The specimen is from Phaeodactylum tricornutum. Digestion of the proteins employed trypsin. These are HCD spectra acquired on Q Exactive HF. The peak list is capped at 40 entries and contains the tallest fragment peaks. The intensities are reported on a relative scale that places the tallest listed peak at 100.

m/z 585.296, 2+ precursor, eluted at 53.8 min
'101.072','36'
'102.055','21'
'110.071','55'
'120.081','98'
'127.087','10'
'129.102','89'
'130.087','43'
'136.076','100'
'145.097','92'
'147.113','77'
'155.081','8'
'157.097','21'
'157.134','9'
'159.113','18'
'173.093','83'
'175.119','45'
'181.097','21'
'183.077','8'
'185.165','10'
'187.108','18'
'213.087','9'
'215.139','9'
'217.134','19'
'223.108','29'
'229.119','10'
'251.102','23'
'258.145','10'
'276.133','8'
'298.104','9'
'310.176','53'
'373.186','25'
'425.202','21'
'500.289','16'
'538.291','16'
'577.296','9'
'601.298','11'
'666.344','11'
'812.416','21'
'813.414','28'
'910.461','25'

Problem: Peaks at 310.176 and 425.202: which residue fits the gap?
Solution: They sit 115.026 apart, and that matches aspartate (D) (residue mass 115.027).

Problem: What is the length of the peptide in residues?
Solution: It contains 10 residues.

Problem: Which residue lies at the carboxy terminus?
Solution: Lysine, K.

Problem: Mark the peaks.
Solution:
mz,ion
147.113,y1
310.176,y2
425.202,y3
538.291,y4
666.344,y5
813.414,y6
910.461,y7
173.093,b2
129.102,y1-H2O
130.087,y1-NH3
155.081,b2-H2O
145.097,a2
229.119,internal LD
276.133,internal FQ
373.186,internal PFQ
601.298,internal PFQLD
101.072,imm(Q)
120.081,imm(F)
136.076,imm(Y)

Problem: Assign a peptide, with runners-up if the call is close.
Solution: TASPFQLDYK
P(correct): 99%

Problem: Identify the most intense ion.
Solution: m/z 136.076: imm(Y), the immonium ion of tyrosine.

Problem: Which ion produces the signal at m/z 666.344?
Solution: You are looking at y5 at m/z 666.344, which corresponds to the last 5 residues (QLDYK), charge 1+.